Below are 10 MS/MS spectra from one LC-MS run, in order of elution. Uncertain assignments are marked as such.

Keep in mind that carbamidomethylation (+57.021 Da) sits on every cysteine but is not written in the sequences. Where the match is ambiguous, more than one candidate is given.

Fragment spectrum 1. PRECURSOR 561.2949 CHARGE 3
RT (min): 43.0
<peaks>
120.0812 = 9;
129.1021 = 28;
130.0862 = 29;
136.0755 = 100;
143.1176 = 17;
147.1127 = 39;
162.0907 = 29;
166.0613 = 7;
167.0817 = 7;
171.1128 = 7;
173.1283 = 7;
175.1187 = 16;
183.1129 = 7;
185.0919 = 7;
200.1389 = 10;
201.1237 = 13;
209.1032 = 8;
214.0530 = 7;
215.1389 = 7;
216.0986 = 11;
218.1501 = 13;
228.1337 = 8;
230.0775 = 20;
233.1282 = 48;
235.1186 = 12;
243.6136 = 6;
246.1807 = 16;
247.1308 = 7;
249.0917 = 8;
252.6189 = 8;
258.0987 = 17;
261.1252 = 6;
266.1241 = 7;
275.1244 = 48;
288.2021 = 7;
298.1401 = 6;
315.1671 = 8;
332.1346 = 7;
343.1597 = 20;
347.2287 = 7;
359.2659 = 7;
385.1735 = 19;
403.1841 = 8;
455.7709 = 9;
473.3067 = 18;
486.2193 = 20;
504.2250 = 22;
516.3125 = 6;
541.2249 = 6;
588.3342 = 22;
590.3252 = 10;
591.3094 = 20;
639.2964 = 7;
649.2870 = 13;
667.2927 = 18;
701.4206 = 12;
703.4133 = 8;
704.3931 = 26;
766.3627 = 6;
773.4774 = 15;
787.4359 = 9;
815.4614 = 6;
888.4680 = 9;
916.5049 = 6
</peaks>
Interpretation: HHQTYVTNLN(+0.98)NLVK
Estimated probability: 95%
Share of listed intensity explained: 61% | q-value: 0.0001 | From protein: Superoxide dismutase (sodB, B4EWM7) | Protein positions: 31-44 | Protein's organism: Proteus mirabilis | Residues the ladder does not order: none
Fragment assignments:
y1-H2O+ 129.10
y1-NH3+ 130.09
imm(Y) 136.08
y1+ 147.11
internal VT-CO 173.13
internal VT-H2O 183.11
internal NL-CO 200.14
internal VT 201.12
internal TN 216.10
internal NL 228.13
internal N(+0.98)N 230.08
b4-H2O++ 243.61
y2+ 246.18
a2+ 247.13
b4++ 252.62
internal HQ 266.12
b2+ 275.12
internal VTN 315.17
internal NLN(+0.98) 343.16
y3+ 359.27
b3-H2O+ 385.17
b3+ 403.18
y4+ 473.31
b4-H2O+ 486.22
b4+ 504.23
y5+ 588.33
a5+ 639.30
b5-H2O+ 649.29
b5+ 667.29
y6+ 701.42
b6+ 766.36
y7+ 815.46
y8+ 916.50

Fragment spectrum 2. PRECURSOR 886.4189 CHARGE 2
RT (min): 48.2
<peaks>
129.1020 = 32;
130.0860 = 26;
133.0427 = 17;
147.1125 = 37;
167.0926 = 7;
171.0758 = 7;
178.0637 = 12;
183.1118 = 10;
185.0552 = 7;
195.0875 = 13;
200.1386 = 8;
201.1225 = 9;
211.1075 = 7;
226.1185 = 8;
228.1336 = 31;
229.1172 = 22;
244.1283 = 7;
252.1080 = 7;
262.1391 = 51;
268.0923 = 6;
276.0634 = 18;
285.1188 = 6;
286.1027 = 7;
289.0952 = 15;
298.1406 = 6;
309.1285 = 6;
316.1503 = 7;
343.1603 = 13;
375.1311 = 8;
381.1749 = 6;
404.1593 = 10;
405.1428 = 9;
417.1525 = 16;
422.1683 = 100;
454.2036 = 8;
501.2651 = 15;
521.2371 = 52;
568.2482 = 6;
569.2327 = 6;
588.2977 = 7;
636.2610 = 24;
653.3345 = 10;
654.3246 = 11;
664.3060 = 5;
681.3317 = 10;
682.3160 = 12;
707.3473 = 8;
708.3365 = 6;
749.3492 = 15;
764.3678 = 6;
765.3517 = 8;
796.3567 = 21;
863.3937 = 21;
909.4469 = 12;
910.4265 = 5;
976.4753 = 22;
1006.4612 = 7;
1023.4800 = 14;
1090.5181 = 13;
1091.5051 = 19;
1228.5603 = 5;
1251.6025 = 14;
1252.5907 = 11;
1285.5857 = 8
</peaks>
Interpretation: INSTAGHN(+0.98)LNLDVCDK
Estimated probability: 70%
Other candidates: IN(+0.98)STAGHNLNLDVCDK (prob. 25%)
Localization is not certain.
From protein: Large ribosomal subunit protein bL31 (rpmE, B4F176) | Protein positions: 24-39 | Protein's organism: Proteus mirabilis
Fragment assignments, taking the likeliest candidate:
y1-H2O+ 129.10
y1-NH3+ 130.09
imm(C(cam)) 133.04
y1+ 147.11
internal GH-CO 167.09
internal GH 195.09
a2+ 200.14
internal N(+0.98)L-CO 201.12
b2-NH3+ 211.11
b2+ 228.13
internal N(+0.98)L 229.12
y2-H2O+ 244.13
y2+ 262.14
internal CD 276.06
b3-NH3+ 298.14
internal N(+0.98)LN 343.16
internal DVC 375.13
y3-H2O+ 404.16
y3-NH3+ 405.14
y3+ 422.17
y4+ 521.24
y5+ 636.26
a7+ 653.33
b7-NH3+ 664.31
b7+ 681.33
y6+ 749.35
b8+ 796.36
y7+ 863.39
b9+ 909.45
y8+ 976.48
b10-NH3+ 1006.46
b10+ 1023.48
y9+ 1091.51
y10+ 1228.56
b12+ 1251.60
y11+ 1285.59

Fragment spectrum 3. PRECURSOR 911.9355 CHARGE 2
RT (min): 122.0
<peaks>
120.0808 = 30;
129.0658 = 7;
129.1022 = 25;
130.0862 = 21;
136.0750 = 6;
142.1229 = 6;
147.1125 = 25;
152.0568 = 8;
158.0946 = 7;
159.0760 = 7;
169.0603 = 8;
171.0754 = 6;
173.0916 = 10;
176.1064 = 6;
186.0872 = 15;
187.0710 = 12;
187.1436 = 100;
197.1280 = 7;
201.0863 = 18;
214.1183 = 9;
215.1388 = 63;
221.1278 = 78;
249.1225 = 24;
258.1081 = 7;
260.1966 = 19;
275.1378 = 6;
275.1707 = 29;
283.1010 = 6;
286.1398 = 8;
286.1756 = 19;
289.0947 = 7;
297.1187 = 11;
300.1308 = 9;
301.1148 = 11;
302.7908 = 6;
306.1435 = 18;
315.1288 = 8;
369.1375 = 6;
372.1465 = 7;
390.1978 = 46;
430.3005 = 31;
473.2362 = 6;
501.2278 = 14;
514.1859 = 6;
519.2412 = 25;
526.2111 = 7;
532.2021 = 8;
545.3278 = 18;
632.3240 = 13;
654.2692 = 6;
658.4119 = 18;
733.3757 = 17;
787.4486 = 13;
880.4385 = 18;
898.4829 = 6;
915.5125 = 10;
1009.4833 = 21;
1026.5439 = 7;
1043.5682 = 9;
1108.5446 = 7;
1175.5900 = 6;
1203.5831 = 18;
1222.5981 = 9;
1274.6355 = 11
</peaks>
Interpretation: TFGENACQQELN(+0.98)GLLK
Estimated probability: 99%
Share of listed intensity explained: 41% | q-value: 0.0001 | From protein: Adenosine deaminase (add, B4EVZ1) | Protein positions: 143-158 | Protein's organism: Proteus mirabilis | Residues the ladder does not order: T1-F2, E4-N5, A6-C7, G13-L14
Fragment assignments:
imm(F) 120.08
y1-H2O+ 129.10
y1-NH3+ 130.09
y1+ 147.11
a2+ 221.13
b2+ 249.12
y2+ 260.20
internal GEN-H2O 283.10
internal LN(+0.98)G 286.14
internal ENA-H2O 297.12
internal GEN 301.11
b3+ 306.14
internal ENA 315.13
y4+ 430.30
b5-NH3+ 532.20
y5+ 545.33
y6+ 658.41
y7+ 787.45
y8-NH3+ 898.48
y8+ 915.51
y9-NH3+ 1026.54
y9+ 1043.57
y11+ 1274.64

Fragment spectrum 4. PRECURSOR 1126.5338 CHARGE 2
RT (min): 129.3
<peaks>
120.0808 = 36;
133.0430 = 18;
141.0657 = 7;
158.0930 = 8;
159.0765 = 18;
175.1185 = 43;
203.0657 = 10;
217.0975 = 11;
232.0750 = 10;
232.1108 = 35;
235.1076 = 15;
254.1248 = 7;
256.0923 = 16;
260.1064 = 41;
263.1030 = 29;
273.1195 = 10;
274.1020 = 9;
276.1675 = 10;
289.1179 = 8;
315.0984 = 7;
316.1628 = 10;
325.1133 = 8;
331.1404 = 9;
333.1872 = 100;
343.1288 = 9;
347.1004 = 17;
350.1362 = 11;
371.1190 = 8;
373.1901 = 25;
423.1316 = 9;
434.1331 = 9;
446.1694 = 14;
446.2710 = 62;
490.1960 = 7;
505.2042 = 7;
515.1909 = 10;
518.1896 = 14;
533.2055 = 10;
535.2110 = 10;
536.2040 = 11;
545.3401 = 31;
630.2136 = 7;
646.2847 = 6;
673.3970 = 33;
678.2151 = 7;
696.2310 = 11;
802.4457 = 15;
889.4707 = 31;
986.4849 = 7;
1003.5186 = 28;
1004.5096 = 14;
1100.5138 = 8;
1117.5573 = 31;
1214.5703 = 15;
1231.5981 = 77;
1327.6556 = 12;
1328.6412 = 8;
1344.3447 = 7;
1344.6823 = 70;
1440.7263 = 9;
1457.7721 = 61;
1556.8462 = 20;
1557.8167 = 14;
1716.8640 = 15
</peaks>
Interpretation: FDSN(+0.98)ACVLLNNNSEQVIGTR
Estimated probability: 90%
Share of listed intensity explained: 85% | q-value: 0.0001 | From protein: Large ribosomal subunit protein uL14 (rplN, B4F1J4) | Protein positions: 79-98 | Protein's organism: Proteus mirabilis | Residues the ladder does not order: F1-D2, N4-A5
Fragment assignments:
imm(F) 120.08
imm(C(cam)) 133.04
internal GT-H2O 141.07
y1-NH3+ 158.09
internal GT 159.08
y1+ 175.12
internal DS 203.07
internal AC 232.08
internal CV-CO 232.11
a2+ 235.11
internal SN(+0.98)A-H2O 256.09
internal CV 260.11
b2+ 263.10
internal SN(+0.98)A 274.10
y2+ 276.17
y3-NH3+ 316.16
internal ACV 331.14
y3+ 333.19
internal N(+0.98)AC 347.10
b3+ 350.14
internal CVL 373.19
internal SN(+0.98)AC 434.13
internal N(+0.98)ACV 446.17
y4+ 446.27
b5-H2O+ 518.19
b5+ 536.20
y5+ 545.34
y6+ 673.40
b6-H2O+ 678.22
b6+ 696.23
y7+ 802.45
y8+ 889.47
y9-NH3+ 986.48
y9+ 1003.52
y10+ 1117.56
y11-NH3+ 1214.57
y11+ 1231.60
y12-NH3+ 1327.66
y12+ 1344.68
y13-NH3+ 1440.73
y13+ 1457.77
y14+ 1556.85
y15+ 1716.86

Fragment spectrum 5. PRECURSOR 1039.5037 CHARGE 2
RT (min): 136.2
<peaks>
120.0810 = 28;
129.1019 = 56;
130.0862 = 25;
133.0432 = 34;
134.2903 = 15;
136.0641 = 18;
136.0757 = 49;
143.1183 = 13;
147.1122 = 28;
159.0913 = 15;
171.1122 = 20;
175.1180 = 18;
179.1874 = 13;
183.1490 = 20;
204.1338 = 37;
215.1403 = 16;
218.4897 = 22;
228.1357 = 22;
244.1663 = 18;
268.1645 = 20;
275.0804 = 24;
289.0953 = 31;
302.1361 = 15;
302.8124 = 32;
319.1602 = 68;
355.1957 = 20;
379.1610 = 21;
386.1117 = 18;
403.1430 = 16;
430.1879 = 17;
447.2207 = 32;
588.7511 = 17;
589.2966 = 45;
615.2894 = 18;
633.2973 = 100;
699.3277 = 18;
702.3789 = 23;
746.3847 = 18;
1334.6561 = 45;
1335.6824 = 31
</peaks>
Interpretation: LEGGCQVPIGSYAIWQN(+0.98)GK
Estimated probability: 90%
Share of listed intensity explained: 66% | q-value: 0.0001 | From protein: Porphobilinogen deaminase (hemC, B4F1X3) | Protein positions: 238-256 | Protein's organism: Proteus mirabilis | Residues the ladder does not order: L1-A13
Fragment assignments:
y1-H2O+ 129.10
y1-NH3+ 130.09
imm(C(cam)) 133.04
imm(Y) 136.08
internal IG-CO 143.12
y1+ 147.11
imm(W) 159.09
internal IG 171.11
y2+ 204.13
a2+ 215.14
internal QV 228.14
internal PIG 268.16
internal GGC 275.08
internal CQ 289.10
y3-NH3+ 302.14
y3+ 319.16
internal PIGS 355.20
internal GSYA 379.16
y4-NH3+ 430.19
y4+ 447.22
internal PIGSYA 589.30
y5+ 633.30
y6+ 746.38

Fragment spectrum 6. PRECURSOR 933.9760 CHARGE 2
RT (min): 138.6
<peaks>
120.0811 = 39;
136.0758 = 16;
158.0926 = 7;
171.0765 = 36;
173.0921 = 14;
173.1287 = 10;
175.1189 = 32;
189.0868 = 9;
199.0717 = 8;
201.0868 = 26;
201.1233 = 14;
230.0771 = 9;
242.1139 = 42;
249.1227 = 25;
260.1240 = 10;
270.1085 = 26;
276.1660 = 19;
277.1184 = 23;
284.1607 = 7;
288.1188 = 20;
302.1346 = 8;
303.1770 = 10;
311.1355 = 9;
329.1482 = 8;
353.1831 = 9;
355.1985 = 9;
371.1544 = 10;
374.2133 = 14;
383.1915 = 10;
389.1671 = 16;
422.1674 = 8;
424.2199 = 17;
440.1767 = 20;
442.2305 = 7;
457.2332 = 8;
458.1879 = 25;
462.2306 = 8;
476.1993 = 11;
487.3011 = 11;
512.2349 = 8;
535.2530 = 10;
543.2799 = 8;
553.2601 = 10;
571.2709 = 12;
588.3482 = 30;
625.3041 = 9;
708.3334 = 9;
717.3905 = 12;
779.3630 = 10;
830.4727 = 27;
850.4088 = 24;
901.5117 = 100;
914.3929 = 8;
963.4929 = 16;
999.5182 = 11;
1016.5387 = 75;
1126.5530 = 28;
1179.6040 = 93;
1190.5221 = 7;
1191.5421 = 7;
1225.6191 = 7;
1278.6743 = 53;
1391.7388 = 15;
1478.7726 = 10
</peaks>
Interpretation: STAESIVYN(+0.98)ALETLAQR
Estimated probability: 99%
Share of listed intensity explained: 67% | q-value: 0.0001 | From protein: Small ribosomal subunit protein uS7 (rpsG, B4EYV8) | Protein positions: 37-53 | Protein's organism: Proteus mirabilis | Residues the ladder does not order: S1-T2
Fragment assignments:
imm(Y) 136.08
y1-NH3+ 158.09
b2-H2O+ 171.08
internal TA 173.09
internal SI-CO 173.13
y1+ 175.12
b2+ 189.09
internal AE 201.09
internal SI 201.12
b3-H2O+ 242.11
b3+ 260.12
internal AES-H2O 270.11
internal AES 288.12
internal TAE 302.13
y2+ 303.18
b4-H2O+ 371.15
y3+ 374.21
b4+ 389.17
b5-H2O+ 458.19
b5+ 476.20
y4+ 487.30
b6-H2O+ 571.27
y5+ 588.35
y6+ 717.39
y7+ 830.47
y8+ 901.51
y9-NH3+ 999.52
y9+ 1016.54
y10+ 1179.60
y11+ 1278.67
y12+ 1391.74
y13+ 1478.77

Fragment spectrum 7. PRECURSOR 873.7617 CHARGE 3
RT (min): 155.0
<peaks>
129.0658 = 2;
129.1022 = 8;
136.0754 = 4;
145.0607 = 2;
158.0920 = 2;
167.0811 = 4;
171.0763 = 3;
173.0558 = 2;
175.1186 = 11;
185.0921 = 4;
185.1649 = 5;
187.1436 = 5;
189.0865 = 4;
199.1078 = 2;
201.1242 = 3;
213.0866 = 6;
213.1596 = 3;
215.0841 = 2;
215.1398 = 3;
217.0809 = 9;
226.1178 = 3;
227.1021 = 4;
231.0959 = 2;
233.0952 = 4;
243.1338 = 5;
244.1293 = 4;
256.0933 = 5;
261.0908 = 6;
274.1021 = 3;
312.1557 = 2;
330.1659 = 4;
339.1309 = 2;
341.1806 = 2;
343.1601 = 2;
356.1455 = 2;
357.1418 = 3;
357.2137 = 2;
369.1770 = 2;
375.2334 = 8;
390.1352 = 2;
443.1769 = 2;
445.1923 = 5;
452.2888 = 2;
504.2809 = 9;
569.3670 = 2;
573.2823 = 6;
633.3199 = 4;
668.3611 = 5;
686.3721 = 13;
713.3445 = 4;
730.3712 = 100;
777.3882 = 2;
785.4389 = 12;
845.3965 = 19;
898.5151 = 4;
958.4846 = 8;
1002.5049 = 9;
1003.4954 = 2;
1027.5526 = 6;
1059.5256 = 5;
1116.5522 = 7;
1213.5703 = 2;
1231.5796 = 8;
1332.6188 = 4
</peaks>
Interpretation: TDLDKLVIEMETN(+0.98)GTIDPEESIR
Estimated probability: 90%
Share of listed intensity explained: 86% | From protein: DNA-directed RNA polymerase subunit alpha (rpoA, B4F1K9) | Protein positions: 196-218 | Protein's organism: Proteus mirabilis | Residues the ladder does not order: T1-D2, M10-E11, S21-I22
Fragment assignments:
internal N(+0.98)G-CO 145.06
y1-NH3+ 158.09
internal N(+0.98)G 173.06
y1+ 175.12
internal DP-CO 185.09
internal LV-CO 185.16
internal TI-CO 187.14
a2+ 189.09
internal PE-CO 199.11
internal SI 201.12
internal DP 213.09
internal LV 213.16
internal TI 215.14
b2+ 217.08
internal PE 227.10
internal ET 231.10
internal EM-CO 233.10
internal IE 243.13
y4-NH3++ 244.13
internal TN(+0.98)G-H2O 256.09
internal EM 261.09
internal TN(+0.98)G 274.10
b3-H2O+ 312.16
b3+ 330.17
internal PEE 356.15
internal LDK 357.21
y3+ 375.23
internal EME 390.14
internal PEES 443.18
b4+ 445.19
y4+ 504.28
b5+ 573.28
y5+ 633.32
b6-H2O+ 668.36
b6+ 686.37
y6-NH3+ 713.34
y6+ 730.37
b7+ 785.44
y7+ 845.40
b8+ 898.52
y8+ 958.48
b9+ 1027.55
y9+ 1059.53
y10+ 1116.55
y11-H2O+ 1213.57
y11+ 1231.58
y12+ 1332.62

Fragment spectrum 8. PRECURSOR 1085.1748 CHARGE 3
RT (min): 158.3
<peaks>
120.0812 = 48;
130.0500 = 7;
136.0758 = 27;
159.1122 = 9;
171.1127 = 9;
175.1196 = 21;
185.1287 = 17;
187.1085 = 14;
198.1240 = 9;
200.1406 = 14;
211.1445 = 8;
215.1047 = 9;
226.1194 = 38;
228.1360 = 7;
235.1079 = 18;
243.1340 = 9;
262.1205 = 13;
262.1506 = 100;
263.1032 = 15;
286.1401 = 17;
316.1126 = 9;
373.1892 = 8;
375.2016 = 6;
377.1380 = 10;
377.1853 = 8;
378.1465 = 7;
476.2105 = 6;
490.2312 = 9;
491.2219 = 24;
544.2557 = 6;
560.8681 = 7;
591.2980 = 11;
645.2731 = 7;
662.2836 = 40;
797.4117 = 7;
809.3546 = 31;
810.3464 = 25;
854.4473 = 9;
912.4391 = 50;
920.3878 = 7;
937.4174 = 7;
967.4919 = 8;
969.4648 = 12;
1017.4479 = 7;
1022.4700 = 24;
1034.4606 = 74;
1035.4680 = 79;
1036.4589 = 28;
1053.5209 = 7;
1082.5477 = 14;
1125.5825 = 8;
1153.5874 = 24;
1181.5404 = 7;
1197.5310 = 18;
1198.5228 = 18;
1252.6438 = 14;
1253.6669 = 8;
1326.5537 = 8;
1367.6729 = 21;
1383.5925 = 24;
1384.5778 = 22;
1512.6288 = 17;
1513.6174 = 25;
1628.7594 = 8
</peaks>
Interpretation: VSPIRDEN(+0.98)GLAVDFNIEGEYPQFGNNDSR
Estimated probability: 98%
Share of listed intensity explained: 81% | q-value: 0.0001 | From protein: Formate acetyltransferase (pflB, B4EV98) | Protein positions: 545-573 | Protein's organism: Proteus mirabilis | Residues the ladder does not order: V1-S2, P3-E7, F14-N15, G24-N25
Fragment assignments:
imm(F) 120.08
imm(Y) 136.08
a2+ 159.11
internal GL 171.11
y1+ 175.12
internal LA 185.13
b2+ 187.11
internal PQ-CO 198.12
internal NI-CO 200.14
internal PI 211.14
internal VD 215.10
internal PQ 226.12
internal NI 228.14
internal DF-CO 235.11
internal IE 243.13
internal FN 262.12
y2+ 262.15
internal DF 263.10
internal N(+0.98)GL 286.14
internal EGE 316.11
internal PQF 373.19
internal FNI 375.20
y3+ 377.19
internal VDFN 476.21
internal DFNI 490.23
y4+ 491.22
internal PQFGN 544.26
y6+ 662.28
b7+ 797.41
y7+ 809.35
b8+ 912.44
y8-NH3+ 920.39
y8+ 937.42
b9+ 969.46
y9-NH3+ 1017.45
y9+ 1034.46
y9+ iso1 1035.47
b10+ 1082.55
a11+ 1125.58
b11+ 1153.59
y10+ 1197.53
b12+ 1252.64
y11+ 1326.55
b13+ 1367.67
y12+ 1383.59
y13+ 1512.63
b15+ 1628.76

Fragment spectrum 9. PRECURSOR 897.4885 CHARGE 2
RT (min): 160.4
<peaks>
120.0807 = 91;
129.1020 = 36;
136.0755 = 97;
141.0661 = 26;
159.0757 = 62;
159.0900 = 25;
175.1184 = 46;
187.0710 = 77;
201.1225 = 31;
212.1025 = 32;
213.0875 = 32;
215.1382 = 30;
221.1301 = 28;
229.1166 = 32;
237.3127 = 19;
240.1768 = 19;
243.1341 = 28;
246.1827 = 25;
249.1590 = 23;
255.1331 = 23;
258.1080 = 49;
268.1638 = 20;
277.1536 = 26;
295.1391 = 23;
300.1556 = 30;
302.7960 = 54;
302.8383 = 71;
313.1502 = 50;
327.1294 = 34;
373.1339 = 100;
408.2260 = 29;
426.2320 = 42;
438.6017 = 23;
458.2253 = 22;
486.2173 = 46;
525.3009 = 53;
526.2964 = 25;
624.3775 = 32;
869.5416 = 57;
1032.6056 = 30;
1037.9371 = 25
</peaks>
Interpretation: N(+0.98)AADLYLYPNTLVVVK
Estimated probability: 90%
Share of listed intensity explained: 49% | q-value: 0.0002 | From protein: 2',3'-cyclic-nucleotide 2'-phosphodiesterase/3'-nucleotidase (cpdB, B4F2Y1) | Protein positions: 435-450 | Protein's organism: Proteus mirabilis | Residues the ladder does not order: N1-A2, Y6-L7, P9-V14, V15-K16
Fragment assignments:
y1-H2O+ 129.10
imm(Y) 136.08
a2+ 159.08
b2+ 187.07
y2+ 246.18
b3+ 258.11
internal PNT-H2O 295.14
internal ADL 300.16
internal PNT 313.15
b4+ 373.13
internal PNTL 426.23
a5+ 458.23
b5+ 486.22
internal PNTLV 525.30
y8+ 869.54
y9+ 1032.61

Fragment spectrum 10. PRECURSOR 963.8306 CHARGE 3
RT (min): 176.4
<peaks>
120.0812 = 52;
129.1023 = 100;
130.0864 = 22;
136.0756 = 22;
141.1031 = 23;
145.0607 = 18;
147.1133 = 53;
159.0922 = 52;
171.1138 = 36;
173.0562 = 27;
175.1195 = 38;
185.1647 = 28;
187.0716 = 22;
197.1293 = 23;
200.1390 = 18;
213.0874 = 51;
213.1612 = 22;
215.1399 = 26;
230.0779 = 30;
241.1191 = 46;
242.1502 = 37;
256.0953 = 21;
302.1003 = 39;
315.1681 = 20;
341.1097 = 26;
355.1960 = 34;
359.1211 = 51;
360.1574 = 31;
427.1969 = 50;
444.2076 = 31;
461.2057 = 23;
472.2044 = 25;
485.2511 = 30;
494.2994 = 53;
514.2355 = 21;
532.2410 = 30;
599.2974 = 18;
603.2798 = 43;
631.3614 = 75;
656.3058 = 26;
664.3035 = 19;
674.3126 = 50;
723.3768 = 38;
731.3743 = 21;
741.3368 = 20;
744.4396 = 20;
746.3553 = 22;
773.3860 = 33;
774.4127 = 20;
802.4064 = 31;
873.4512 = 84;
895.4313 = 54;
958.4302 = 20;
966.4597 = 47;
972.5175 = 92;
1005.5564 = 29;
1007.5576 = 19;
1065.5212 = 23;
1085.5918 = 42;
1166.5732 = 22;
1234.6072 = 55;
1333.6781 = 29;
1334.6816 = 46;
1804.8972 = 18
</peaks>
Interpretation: KAPDFTAAAVLGN(+0.98)GEIVNDFNLHSFIK
Estimated probability: 85%
Other candidates: KAPDFTAAAVLGNGEIVN(+0.98)DFNLHSFIK (prob. 5%)
Localization is not certain.
Share of listed intensity explained: 53% | From protein: Thioredoxin peroxidase (ahpC, B4EU10) | Protein positions: 7-33 | Protein's organism: Proteus mirabilis | Residues the ladder does not order: K1-A2, P3-A7, G12-I16, N18-D19, F20-N21, S24-I26
Fragment assignments, taking the likeliest candidate:
imm(F) 120.08
y1-H2O+ 129.10
y1-NH3+ 130.09
y1+ 147.11
b2+ 200.14
internal GN(+0.98)G 230.08
internal AAV 242.15
internal N(+0.98)GE 302.10
internal TAAA 315.17
internal GN(+0.98)GE 359.12
internal PDF 360.16
internal PDFT 461.21
internal LHSF 485.25
y4+ 494.30
internal PDFTA 532.24
internal PDFTAA 603.28
y5+ 631.36
b7+ 731.37
y6+ 744.44
a8+ 774.41
b8+ 802.41
b9+ 873.45
b10+ 972.52
y8+ 1005.56
b11+ 1085.59
y10+ 1234.61
y11+ 1333.68
y11+ iso1 1334.68
y16+ 1804.90

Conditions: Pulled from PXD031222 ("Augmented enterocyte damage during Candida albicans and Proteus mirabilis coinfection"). The study covers Candida albicans and Proteus mirabilis HI4320. Sample conditions: strain: HI4320; medium: KBM cell culture medium; treatment: none (unconditioned medium); time: 5 h. The sample was digested using trypsin. Acquisition was done on Q Exactive HF.